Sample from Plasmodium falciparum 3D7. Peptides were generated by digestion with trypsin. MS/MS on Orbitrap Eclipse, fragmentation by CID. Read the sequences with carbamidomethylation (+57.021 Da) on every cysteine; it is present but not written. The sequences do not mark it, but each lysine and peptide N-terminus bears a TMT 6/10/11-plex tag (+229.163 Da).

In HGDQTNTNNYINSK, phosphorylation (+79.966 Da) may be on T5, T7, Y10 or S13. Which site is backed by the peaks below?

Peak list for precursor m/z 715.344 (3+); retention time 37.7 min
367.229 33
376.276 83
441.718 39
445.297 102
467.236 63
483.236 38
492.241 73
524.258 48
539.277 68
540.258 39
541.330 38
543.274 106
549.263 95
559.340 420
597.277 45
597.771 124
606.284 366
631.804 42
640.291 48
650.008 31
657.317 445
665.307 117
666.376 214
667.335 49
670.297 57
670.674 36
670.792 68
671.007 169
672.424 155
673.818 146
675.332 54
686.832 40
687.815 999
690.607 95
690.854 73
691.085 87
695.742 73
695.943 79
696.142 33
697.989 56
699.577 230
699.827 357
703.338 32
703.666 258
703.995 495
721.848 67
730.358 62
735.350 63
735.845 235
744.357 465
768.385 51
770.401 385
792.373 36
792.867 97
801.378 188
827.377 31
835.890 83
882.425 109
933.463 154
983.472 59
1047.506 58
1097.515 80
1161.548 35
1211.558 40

site: S13 | peptide: HGDQTNTNNYINS(+79.97)K. Placement on S13 fits y3 at 657.317, b10^2 at 687.815 and b11^2 at 744.357; placement on Y10 does not. The ion evidence from y3 at 657.317, b10^2 at 687.815 and b11^2 at 744.357 matches a modified S13 and not a modification on T7. What is seen for y3 at 657.317, b10^2 at 687.815 and b11^2 at 744.357 fits S13 and does not fit T5.

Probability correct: 99%
Ions assigned:
| m/z | ion |
|---|---|
| 367.229 | b1 |
| 376.276 | y1 |
| 441.718 | b6^2 |
| 445.297 | y2-H3PO4 |
| 467.236 | y5^2 |
| 483.236 | b7-H2O^2 |
| 492.241 | b7^2 |
| 524.258 | y6^2 |
| 539.277 | b3 |
| 540.258 | b8-H2O^2 |
| 543.274 | y2 |
| 549.263 | b8^2 |
| 559.340 | y3-H3PO4 |
| 597.277 | b9-H2O^2 |
| 597.771 | b9-NH3^2 |
| 606.284 | b9^2 |
| 631.804 | y8^2 |
| 640.291 | y3-NH3 |
| 657.317 | y3 |
| 667.335 | b4 |
| 672.424 | y4-H3PO4 |
| 687.815 | b10^2 |
| 735.350 | b11-H2O^2 |
| 735.845 | b11-NH3^2 |
| 744.357 | b11^2 |
| 768.385 | b5 |
| 770.401 | y4 |
| 792.373 | b12-H2O^2 |
| 792.867 | b12-NH3^2 |
| 801.378 | b12^2 |
| 835.890 | b13-H3PO4^2 |
| 882.425 | b6 |
| 933.463 | y5 |
| 983.472 | b7 |
| 1047.506 | y6 |
| 1097.515 | b8 |
| 1161.548 | y7 |
| 1211.558 | b9 |